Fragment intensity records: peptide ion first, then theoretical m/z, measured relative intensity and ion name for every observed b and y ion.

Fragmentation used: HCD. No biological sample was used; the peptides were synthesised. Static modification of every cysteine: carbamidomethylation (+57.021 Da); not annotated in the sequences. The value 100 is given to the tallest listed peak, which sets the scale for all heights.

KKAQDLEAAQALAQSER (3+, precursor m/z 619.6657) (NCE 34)
129.102;15 [b2 2+]  175.119;21 [y1]  257.197;4 [b2]  295.648;1 [y5 2+]  304.162;5 [y2]  328.234;4 [b3]  391.194;18 [y3]  407.227;4 [b7 2+]  442.745;26 [b8 2+]  456.293;3 [b4]
478.264;10 [b9 2+]  519.252;33 [y4]  542.293;10 [b10 2+]  571.320;8 [b5]  577.812;11 [b11 2+]  590.289;100 [y5]  684.404;7 [b6]  703.373;72 [y6]  774.410;75 [y7]  777.418;4 [b15 2+]
813.446;11 [b7]  864.947;1 [y16 2+]  884.484;18 [b8]  902.469;25 [y8]  955.521;17 [b9]  973.506;8 [y9]  1044.543;5 [y10]  1083.579;4 [b10]  1154.616;5 [b11]

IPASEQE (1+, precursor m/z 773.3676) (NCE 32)
211.144;29 [b2]  276.119;35 [y2]  282.181;19 [b3]  369.213;16 [b4]  492.194;9 [y4]  498.256;24 [b5]  626.314;21 [b6]  660.284;100 [y6]

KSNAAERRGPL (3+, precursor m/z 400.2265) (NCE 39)
229.155;18 [y2]  286.176;3 [y3]  299.693;34 [y5 2+]  364.214;3 [y6 2+]  379.201;7 [b7 2+]  399.733;4 [y7 2+]  435.251;11 [y8 2+]  442.277;9 [y4]  492.273;17 [y9 2+]  535.789;100 [y10 2+]

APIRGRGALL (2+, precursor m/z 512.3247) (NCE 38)
132.102;71 [y1]  169.097;57 [b2]  245.186;43 [y2]  326.206;43 [b6 2+]  354.717;29 [b7 2+]  390.235;43 [b8 2+]  438.282;29 [b4]  446.777;57 [b9 2+]  476.806;43 [y9 2+]  586.367;100 [y6]

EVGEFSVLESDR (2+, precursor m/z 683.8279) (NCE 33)
175.119;40 [y1]  229.118;18 [b2]  286.140;11 [b3]  290.146;5 [y2]  377.178;27 [y3]  415.182;5 [b4]  506.221;33 [y4]  562.251;2 [b5]  619.305;74 [y5]  649.283;2 [b6]
718.373;38 [y6]  805.405;100 [y7]  861.435;2 [b8]  952.473;85 [y8]  1081.516;11 [y9]  1138.537;92 [y10]

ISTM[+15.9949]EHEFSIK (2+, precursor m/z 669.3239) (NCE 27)
147.113;27 [y1]  201.123;10 [b2]  260.197;9 [y2]  302.171;2 [b3]  347.229;12 [y3]  449.206;2 [b4]  494.297;13 [y4]  518.742;15 [y8 2+]  539.729;2 [b9 2+]  569.266;76 [y9 2+]
578.249;3 [b5]  612.782;100 [y10 2+]  623.340;13 [y5]  715.308;6 [b6]  760.399;20 [y6]  844.351;8 [b7]  889.441;16 [y7]  991.419;8 [b8]  1036.477;8 [y8]  1078.451;9 [b9]
1137.525;11 [y9]  1191.535;6 [b10]  1224.557;8 [y10]

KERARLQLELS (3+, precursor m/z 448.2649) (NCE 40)
106.050;42 [y1]  219.134;5 [y2]  321.196;5 [b5 2+]  377.738;8 [b6 2+]  414.246;2 [b3]  441.767;33 [b7 2+]  498.309;18 [b8 2+]  562.830;100 [b9 2+]  619.372;2 [b10 2+]

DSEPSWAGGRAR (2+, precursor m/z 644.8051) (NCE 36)
175.119;10 [y1]  203.066;9 [b2]  246.156;4 [y2]  294.172;1 [y6 2+]  332.109;3 [b3]  387.212;6 [y7 2+]  430.728;3 [y8 2+]  479.254;100 [y9 2+]  516.300;7 [y5]  543.776;5 [y10 2+]
587.292;62 [y11 2+]  773.417;5 [y7]  860.449;9 [y8]  957.501;15 [y9]  1043.454;2 [b10]

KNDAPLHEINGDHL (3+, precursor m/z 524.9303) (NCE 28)
132.102;12 [y1]  269.161;25 [y2]  358.172;6 [b3]  388.706;56 [b7 2+]  429.209;6 [b4]  441.209;6 [y4]  453.227;50 [b8 2+]  467.723;44 [y8 2+]  509.769;19 [b9 2+]  555.252;31 [y5]
572.791;31 [y10 2+]  608.309;50 [y11 2+]  639.346;44 [b6]  652.815;50 [b12 2+]  665.823;25 [y12 2+]  668.336;38 [y6]  721.345;12 [b13 2+]  722.844;100 [y13 2+]  797.379;50 [y7]  934.438;12 [y8]

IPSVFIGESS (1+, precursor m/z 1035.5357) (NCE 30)
193.082;8 [y2]  211.144;14 [b2]  298.176;22 [b3]  397.245;29 [b4]  544.313;100 [b5]  639.298;10 [y6]  657.397;16 [b6]  714.419;11 [b7]  843.461;10 [b8]  922.452;11 [y9]

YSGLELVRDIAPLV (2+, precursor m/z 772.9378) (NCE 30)
118.086;1 [y1]  231.170;11 [y2]  251.103;6 [b2]  308.124;8 [b3]  328.223;76 [y3]  399.260;11 [y4]  421.208;3 [b4]  517.269;7 [b9 2+]  550.251;3 [b5]  573.811;2 [b10 2+]
609.330;3 [b11 2+]  657.856;8 [b12 2+]  663.335;2 [b6]  714.398;1 [b13 2+]  762.403;1 [b7]  783.472;9 [y7]  882.541;11 [y8]  918.504;3 [b8]  995.625;12 [y9]  1033.531;12 [b9]
1124.667;16 [y10]  1146.615;18 [b10]  1217.652;100 [b11]  1237.751;2 [y11]  1294.773;6 [y12]  1381.805;2 [y13]  1427.789;3 [b13]

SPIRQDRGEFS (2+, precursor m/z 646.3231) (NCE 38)
106.050;6 [y1]  185.092;28 [b2]  253.118;25 [y2]  298.176;4 [b3]  427.236;21 [b7 2+]  454.277;12 [b4]  455.746;5 [b8 2+]  520.268;56 [b9 2+]  554.281;3 [y9 2+]  582.336;5 [b5]
593.802;17 [b10 2+]  595.283;36 [y5]  602.807;100 [y10 2+]  697.363;39 [b6]  710.310;10 [y6]  838.369;23 [y7]

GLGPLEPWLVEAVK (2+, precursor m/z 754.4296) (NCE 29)
147.113;9 [y1]  171.113;4 [b2]  228.134;4 [b3]  246.181;6 [y2]  317.218;6 [y3]  325.187;2 [b4]  438.271;4 [b5]  446.261;11 [y4]  471.276;7 [y8 2+]  545.329;9 [y5]
567.314;10 [b6]  640.866;18 [y11 2+]  658.413;5 [y6]  669.377;9 [y12 2+]  844.493;3 [y7]  941.545;100 [y8]  963.530;1 [b9]  1070.588;19 [y9]  1183.672;6 [y10]  1280.725;4 [y11]
1337.746;5 [y12]

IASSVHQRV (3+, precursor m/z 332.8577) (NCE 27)
118.086;1 [y1]  185.128;7 [b2]  270.156;55 [y4 2+]  274.187;7 [y2]  319.690;15 [y5 2+]  363.206;26 [y6 2+]  402.246;36 [y3]  406.722;63 [y7 2+]  440.243;11 [b8 2+]  442.241;78 [y8 2+]
539.305;100 [y4]  638.373;17 [y5]  725.405;26 [y6]  812.437;6 [y7]